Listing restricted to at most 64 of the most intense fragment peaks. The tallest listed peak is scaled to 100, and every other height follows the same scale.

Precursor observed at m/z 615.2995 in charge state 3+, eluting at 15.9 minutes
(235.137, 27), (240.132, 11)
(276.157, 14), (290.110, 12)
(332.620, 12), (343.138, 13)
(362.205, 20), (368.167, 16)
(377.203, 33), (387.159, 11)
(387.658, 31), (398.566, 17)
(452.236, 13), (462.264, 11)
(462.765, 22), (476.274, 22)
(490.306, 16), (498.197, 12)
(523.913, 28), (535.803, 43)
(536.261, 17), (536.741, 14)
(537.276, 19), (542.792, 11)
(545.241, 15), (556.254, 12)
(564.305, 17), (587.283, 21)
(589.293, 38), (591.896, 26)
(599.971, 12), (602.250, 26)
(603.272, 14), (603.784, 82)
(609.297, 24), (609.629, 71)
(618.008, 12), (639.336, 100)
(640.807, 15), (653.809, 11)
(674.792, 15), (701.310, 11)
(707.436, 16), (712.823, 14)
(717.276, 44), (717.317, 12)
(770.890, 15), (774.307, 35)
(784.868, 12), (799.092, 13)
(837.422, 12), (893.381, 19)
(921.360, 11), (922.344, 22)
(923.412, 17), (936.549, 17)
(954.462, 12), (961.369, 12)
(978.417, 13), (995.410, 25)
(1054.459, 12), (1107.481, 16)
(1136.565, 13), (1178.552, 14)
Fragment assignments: 639.336 y5 | 609.629 precursor-NH3+++ | 717.276 b6 | 535.803 y9++ | 774.307 b7 | 377.203 y3 | 387.658 b7++ | 602.250 b5 | 609.297 precursor-H2O+++ | 476.274 y4 | 362.205 internal-VYV | 564.305 y10++ | 490.306 internal-KVYV | 545.241 b10-NH3++ | 276.157 y2 | 603.272 b11++ | 498.197 b4-NH3 | 784.868 b14++ | 961.369 b9-NH3 | 387.159 b3 | 462.264 y8++ | 921.360 b8
Assignment: DRDQSDGFGKVYVTEK
Match probability: 99%
Lower-ranked matches: none close
PTMs: none; Formula: C79H122N22O29; Monoisotopic mass: 1842.8748 Da; Precursor mass error: +1.0 ppm; Cleavages seen: 9 of 15; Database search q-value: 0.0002

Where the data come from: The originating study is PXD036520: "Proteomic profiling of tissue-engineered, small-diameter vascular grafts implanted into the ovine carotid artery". Species of origin: Ovis aries. Digestion: trypsin. Mass spectrometer used: timsTOF Pro.